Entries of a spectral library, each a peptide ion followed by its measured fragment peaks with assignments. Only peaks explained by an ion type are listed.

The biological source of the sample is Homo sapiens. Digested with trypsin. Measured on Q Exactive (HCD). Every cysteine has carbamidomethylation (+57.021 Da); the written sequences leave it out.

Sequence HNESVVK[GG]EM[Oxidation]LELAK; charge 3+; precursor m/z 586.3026
102.056 103 Imm-E
110.072 999 Imm-H
129.103 513 y1-H2O+
130.087 426 y1-NH3+
147.113 551 y1+
215.140 51 LE-CO internal
218.150 478 y2+
235.083 94 b2-NH3+
243.134 104 LE internal
244.093 157 NE internal
252.110 465 b2+
259.075 70 EM[Oxidation]-H2O internal
261.127 53 M[Oxidation]L internal
277.086 52 EM[Oxidation] internal
313.115 89 NES-H2O internal
331.125 69 NES internal
331.234 300 y3+
354.178 53 K[GG]E-H2O internal
363.143 124 b3-H2O+
372.159 68 EM[Oxidation]L-H2O internal
372.189 67 K[GG]E internal
381.153 198 b3+
390.168 78 EM[Oxidation]L internal
442.267 52 y4-H2O+
450.174 197 b4-H2O+
460.278 154 y4+
468.185 236 b4+
539.259 179 a5+
546.294 107 y8++
549.243 484 b5-H2O+
567.254 559 b5+
573.363 201 y5+
595.828 51 y9++
638.328 115 a6+
648.311 110 b6-H2O+
656.401 188 y6-CH4SO+
666.322 546 b6+
720.398 150 y6+
785.442 276 y7-CH4SO+
849.441 255 y7+
1027.583 100 y8-CH4SO+
1091.581 57 y8+
Estimated confidence: almost certain

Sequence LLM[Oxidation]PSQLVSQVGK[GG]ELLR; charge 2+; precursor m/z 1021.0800
101.072 100 Imm-Q
175.119 300 y1+
185.093 43 PS internal
199.181 312 a2+
216.098 63 SQ internal
227.176 654 b2+
245.096 97 M[Oxidation]P internal
261.127 78 LM[Oxidation] internal
288.203 136 y2+
295.141 212 PSQ-H2O internal
310.213 203 b3-CH4SO+
311.172 38 SQL-H2O internal
313.151 369 PSQ internal
329.182 72 SQL internal
332.128 38 M[Oxidation]PS internal
356.200 69 b3-H2O+
374.212 637 b3+
401.288 166 y3+
426.235 381 PSQL internal
460.188 66 M[Oxidation]PSQ internal
525.305 195 PSQLV internal
530.332 210 y4+
612.337 38 PSQLVS internal
622.358 76 b6-CH4SO+
686.356 79 b6+
735.443 77 b7-CH4SO+
772.468 102 y5+
799.442 65 b7+
825.971 87 y14-NH3++
829.491 663 y6+
834.477 315 y14++
875.996 122 y15-CH4SO++
876.497 146 y15-CH4SO++ isotope
898.508 53 b8+
907.999 72 y15++
928.560 333 y7+
989.080 160 prec-CH4SO++
1039.600 40 y8-NH3+
1056.618 199 y8+
1143.651 999 y9+
1242.719 521 y10+
1355.804 307 y11+
1483.863 81 y12+
1570.900 45 y13+
1667.948 579 y14+
Estimated confidence: almost certain

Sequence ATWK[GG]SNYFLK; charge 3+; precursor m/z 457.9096
120.081 999 Imm-F
129.103 830 y1-H2O+
130.087 585 y1-NH3+
136.076 516 Imm-Y
145.098 637 a2+
147.113 999 y1+
159.092 781 Imm-W
173.092 388 b2+
204.135 92 y3++
260.198 410 y2+
365.146 200 SNY internal
407.266 231 y3+
425.183 80 NYF internal
570.329 97 y4+
771.405 352 y6+
Estimated confidence: almost certain

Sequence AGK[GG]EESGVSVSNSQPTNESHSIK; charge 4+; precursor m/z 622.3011
101.072 166 a2+
102.056 82 Imm-E
110.072 68 Imm-H
129.066 88 b2+
129.103 235 y1-H2O+
130.087 102 y1-NH3+
147.113 187 y1+
159.113 645 VS-CO internal
187.108 317 VS internal
198.088 56 SQ-H2O internal
202.082 429 SN internal
216.098 168 SQ internal
244.129 59 SGV internal
260.197 60 y2+
271.104 97 SNS-H2O internal
289.115 185 SNS internal
306.141 85 b5-H2O++
347.230 137 y3+
371.205 144 b3+
388.184 67 SVSN internal
417.174 79 SNSQ internal
480.225 56 b9++
484.290 99 y4+
506.758 378 y9++
561.782 81 y10-H2O++
562.276 142 y10-NH3++
571.321 130 y5+
614.304 52 y11++
629.292 66 b5+
700.364 77 y6+
706.332 88 y13-NH3++
714.841 228 y13++
716.324 80 b6+
755.331 102 b7-H2O+
764.377 54 y14++
764.875 60 y14++ isotope
773.344 295 b7+
807.892 106 y15++
814.405 100 y7+
872.413 125 b8+
915.455 95 y8+
941.432 70 b9-H2O+
959.441 61 b9+
994.500 116 y9-H2O+
1012.508 999 y9+
Estimated confidence: almost certain

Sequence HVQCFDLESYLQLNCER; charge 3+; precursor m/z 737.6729
101.072 145 Imm-Q
102.056 106 Imm-E
110.072 314 Imm-H
120.081 280 Imm-F
136.076 999 Imm-Y
175.119 300 y1+
254.114 92 b4-H2O++
464.194 77 y3+
578.237 232 y4+
691.321 222 y5+
787.324 211 b6+
802.350 70 y6-NH3+
819.379 224 y6+
900.406 112 b7+
932.468 128 y7+
1029.446 59 b8+
1098.475 83 b9-H2O+
Estimated confidence: almost certain